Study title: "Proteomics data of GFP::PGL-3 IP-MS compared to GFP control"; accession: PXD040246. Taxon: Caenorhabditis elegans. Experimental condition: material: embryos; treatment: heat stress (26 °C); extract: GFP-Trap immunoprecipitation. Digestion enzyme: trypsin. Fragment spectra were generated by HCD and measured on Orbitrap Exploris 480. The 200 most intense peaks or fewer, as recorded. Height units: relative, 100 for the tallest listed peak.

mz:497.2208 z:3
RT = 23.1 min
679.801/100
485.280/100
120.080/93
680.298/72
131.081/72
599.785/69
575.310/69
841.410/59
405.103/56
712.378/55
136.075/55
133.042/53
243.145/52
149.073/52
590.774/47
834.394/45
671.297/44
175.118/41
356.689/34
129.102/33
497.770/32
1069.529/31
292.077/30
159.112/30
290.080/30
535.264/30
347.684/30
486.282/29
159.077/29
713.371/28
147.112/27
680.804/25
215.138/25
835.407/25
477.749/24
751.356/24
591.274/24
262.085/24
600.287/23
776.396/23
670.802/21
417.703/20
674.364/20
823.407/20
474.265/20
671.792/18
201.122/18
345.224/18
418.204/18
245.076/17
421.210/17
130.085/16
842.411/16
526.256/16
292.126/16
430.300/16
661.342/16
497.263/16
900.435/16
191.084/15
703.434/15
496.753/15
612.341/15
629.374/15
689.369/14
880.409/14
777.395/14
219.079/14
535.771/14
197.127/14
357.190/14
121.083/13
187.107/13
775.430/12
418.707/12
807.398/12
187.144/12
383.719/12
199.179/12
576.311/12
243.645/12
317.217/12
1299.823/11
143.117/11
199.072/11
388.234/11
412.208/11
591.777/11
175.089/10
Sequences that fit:
#1 MC(cam)EDIEHTEGLR (prob. 0.99)
Calculated monoisotopic mass: 1488.6337 Da
Mass error: +4.6 ppm
Protein: Serine/threonine-protein phosphatase 4 regulatory subunit 3-like central domain-containing protein (smk-1, H2KYN6)
Annotation: y1 +R at 175.118; y3 +GL at 345.224; y4 +E at 474.265; y5 +T at 575.310; y6 +H at 712.378; y6²⁺ at 356.689; y7 +E at 841.410; y7²⁺ at 421.210; y8²⁺ +I at 477.749; y9 +D at 1069.529; y9²⁺ at 535.264; y10²⁺ +E at 599.785; y11²⁺ +C(cam) at 679.801; b2 +MC(cam) at 292.077; y6-H2O²⁺ at 347.684; y7-H2O at 823.407; y7-H2O²⁺ at 412.208; y9-H2O²⁺ at 526.256; y10-H2O²⁺ at 590.774; y11-H2O²⁺ at 670.802; internal C(cam)ED at 405.103; immonium C(cam) at 133.042; y6²⁺ iso1 at 357.190; y5 iso1 at 576.311; y10-H2O²⁺ iso1 at 591.274; y10-H2O²⁺ iso2 at 591.777; y10²⁺ iso1 at 600.287; y11²⁺ iso1 at 680.298; y11²⁺ iso2 at 680.804; y7 iso1 at 842.411